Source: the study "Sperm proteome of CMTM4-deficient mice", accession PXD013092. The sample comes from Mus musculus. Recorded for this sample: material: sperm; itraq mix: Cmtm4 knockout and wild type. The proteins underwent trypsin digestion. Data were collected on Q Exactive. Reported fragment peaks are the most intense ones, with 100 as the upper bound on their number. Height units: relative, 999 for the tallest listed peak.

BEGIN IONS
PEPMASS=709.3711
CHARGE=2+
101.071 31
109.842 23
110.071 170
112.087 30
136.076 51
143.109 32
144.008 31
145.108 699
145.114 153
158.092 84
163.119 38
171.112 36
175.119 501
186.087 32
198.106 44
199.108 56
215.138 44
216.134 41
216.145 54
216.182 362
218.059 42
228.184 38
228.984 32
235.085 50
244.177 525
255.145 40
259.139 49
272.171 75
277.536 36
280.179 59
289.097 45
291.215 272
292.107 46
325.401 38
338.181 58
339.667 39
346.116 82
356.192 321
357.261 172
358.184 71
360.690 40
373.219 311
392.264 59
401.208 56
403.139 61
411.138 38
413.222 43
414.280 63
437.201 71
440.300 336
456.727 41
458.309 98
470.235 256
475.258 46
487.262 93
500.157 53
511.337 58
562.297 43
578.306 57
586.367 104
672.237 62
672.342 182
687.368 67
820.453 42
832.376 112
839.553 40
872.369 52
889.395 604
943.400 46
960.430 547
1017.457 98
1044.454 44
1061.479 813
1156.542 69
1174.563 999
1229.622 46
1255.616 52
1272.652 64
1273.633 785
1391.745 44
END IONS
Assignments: y1+ at 175.119, y3+ at 373.219, y4+ at 487.262, y6+ at 672.342, y7+ at 832.376, y8+ at 889.395, y9+ at 960.430, y10+ at 1061.479, y11+ at 1174.563, b1+ at 244.177, b2+ at 357.261, b3+ at 458.309, b5+ at 586.367, y1-NH3+ at 158.092, y2-NH3+ at 259.139, y3-NH3+ at 356.192, y4-NH3+ at 470.235, y8-NH3+ at 872.369, y9-NH3+ at 943.400, y10-NH3+ at 1044.454, y11-H2O+ at 1156.542, b3-H2O+ at 440.300, b4-H2O+ at 511.337, a1+ at 216.182, PT-CO internal at 171.112, GQ internal at 186.087, PT internal at 199.108, LT internal at 215.138, GC(cam) internal at 218.059, AGC(cam) internal at 289.097, C(cam)GQ internal at 346.116, GC(cam)GQ internal at 403.139, imm(Q) at 101.071, imm(R-NH3) at 112.087, tag ion at 145.108
First choice: (itraq4)-VLTAGC(cam)GQNPTR (prob. 99%)
Cleavages seen: 9 of 11
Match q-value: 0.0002
Observed mass: 1416.728 Da
Order not shown by the fragments: G7-Q8, P10-T11